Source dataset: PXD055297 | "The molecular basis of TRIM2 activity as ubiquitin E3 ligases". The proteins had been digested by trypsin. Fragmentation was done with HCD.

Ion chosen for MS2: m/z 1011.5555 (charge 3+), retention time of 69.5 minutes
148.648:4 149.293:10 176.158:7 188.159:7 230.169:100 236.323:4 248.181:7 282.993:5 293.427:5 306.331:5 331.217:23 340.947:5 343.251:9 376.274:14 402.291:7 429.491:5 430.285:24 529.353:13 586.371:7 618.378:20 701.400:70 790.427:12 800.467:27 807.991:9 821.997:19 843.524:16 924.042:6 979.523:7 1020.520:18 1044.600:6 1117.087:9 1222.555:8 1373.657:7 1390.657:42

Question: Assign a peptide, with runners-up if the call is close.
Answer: (+229.16)-TVVGDVPFQLK(+229.16)PASDTEGDQNK(+229.16)
Posterior probability: 0.99

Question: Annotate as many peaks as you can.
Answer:
230.169 tag ion
701.400 b5
1390.657 y11
800.467 b6
430.285 b2
331.217 b1
618.378 y3
821.997 b11++
1020.520 y7
843.524 int PFQLK(+229.16)
376.274 y1
529.353 b3
790.427 y5
1117.087 y16++
1222.555 y9
402.291 a2
586.371 b4
1044.600 b8

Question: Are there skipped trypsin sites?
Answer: No, none.